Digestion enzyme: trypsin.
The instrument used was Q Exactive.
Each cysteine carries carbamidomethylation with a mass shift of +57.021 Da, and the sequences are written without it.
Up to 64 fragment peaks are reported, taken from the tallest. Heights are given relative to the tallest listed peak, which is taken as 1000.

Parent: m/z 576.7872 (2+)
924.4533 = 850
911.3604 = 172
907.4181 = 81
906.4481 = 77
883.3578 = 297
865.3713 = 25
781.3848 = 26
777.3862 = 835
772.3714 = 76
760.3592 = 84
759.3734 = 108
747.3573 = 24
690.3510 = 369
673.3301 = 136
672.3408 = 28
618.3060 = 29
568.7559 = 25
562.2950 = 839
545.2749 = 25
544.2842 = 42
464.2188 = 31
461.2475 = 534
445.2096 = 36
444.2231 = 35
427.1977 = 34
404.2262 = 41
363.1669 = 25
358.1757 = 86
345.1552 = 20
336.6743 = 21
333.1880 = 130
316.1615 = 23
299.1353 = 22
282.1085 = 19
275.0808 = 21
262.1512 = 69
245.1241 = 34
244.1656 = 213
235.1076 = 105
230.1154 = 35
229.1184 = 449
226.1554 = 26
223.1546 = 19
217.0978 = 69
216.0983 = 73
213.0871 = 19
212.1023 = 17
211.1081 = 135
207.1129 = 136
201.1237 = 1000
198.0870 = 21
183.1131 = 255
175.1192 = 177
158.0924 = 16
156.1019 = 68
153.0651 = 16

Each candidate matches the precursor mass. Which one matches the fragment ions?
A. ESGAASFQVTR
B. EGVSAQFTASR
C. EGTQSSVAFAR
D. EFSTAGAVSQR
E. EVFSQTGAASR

Answer: E (EVFSQTGAASR). Count the b and y ions that match: 1 for A, 3 for B, 3 for C, 1 for D and 10 for E.

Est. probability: 99%
Marked peaks: 201.1237 is a2+ | 924.4533 is y9+ | 562.2950 is y6+ | 777.3862 is y8+ | 461.2475 is y5+ | 229.1184 is b2+ | 690.3510 is y7+ | 175.1192 is y1+ | 207.1129 is FS-CO internal | 673.3301 is y7-NH3+ | 211.1081 is b2-H2O+ | 333.1880 is y3+ | 759.3734 is y8-H2O+ | 235.1076 is FS internal | 358.1757 is b3-H2O+ | 760.3592 is y8-NH3+ | 906.4481 is y9-H2O+ | 216.0983 is SQ internal | 217.0978 is FS-H2O internal | 262.1512 is y2+ | 544.2842 is y6-H2O+ | 404.2262 is y4+ | 445.2096 is b4-H2O+ | 230.1154 is QT internal | 444.2231 is y5-NH3+ | 245.1241 is y2-NH3+ | 672.3408 is y7-H2O+ | 363.1669 is FSQ internal | 316.1615 is y3-NH3+ | 198.0870 is SQ-H2O internal | 336.6743 is y7-H2O++ | 345.1552 is FSQ-H2O internal | 212.1023 is QT-H2O internal | 158.0924 is y1-NH3+